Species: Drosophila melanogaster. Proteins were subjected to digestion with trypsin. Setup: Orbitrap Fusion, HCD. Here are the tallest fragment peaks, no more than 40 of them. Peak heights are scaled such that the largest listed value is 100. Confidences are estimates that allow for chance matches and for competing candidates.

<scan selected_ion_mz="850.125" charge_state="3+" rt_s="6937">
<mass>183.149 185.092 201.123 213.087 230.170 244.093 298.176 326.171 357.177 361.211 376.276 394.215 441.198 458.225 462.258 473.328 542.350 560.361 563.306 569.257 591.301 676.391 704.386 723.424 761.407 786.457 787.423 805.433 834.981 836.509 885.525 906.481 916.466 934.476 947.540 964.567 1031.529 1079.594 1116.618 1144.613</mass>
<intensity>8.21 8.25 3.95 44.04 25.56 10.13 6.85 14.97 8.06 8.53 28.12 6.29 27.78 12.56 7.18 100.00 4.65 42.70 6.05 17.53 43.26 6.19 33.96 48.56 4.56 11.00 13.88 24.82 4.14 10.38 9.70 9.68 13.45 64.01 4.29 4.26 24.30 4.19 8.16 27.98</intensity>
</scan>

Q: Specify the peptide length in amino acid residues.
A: Residue count: 18.

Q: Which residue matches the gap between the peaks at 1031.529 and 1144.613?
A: The peaks are 113.084 apart, matching leucine or isoleucine (L/I) with residue mass 113.084.

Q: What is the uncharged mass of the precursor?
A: The value is 2547.353 Da, the product of (m/z − 1.00728) and 3.

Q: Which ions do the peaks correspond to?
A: 473.328 = y2 | 934.476 = b6 | 723.424 = y4 | 213.087 = int PD | 591.301 = b3 | 560.361 = y3 | 704.386 = b4 | 376.276 = y1 | 1144.613 = b8 | 441.198 = int PDID | 230.170 = tag ion | 805.433 = b5 | 1031.529 = b7 | 569.257 = int PDIDQ | 326.171 = int IPD | 787.423 = b5-H2O | 916.466 = b6-H2O | 836.509 = y5 | 244.093 = int DQ | 906.481 = a6 | 361.211 = b1 | 185.092 = int SP | 1116.618 = a8 | 357.177 = int IDQ | 462.258 = b2 | 676.391 = a4 | 563.306 = a3 | 542.350 = y3-H2O | 947.540 = y6-NH3 | 964.567 = y6 | 1079.594 = y7

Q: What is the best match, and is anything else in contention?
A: [+229.1629]-MTEITEPIPDIDQLYSPK[+229.1629]
Match probability: 99%
Not ruled out: none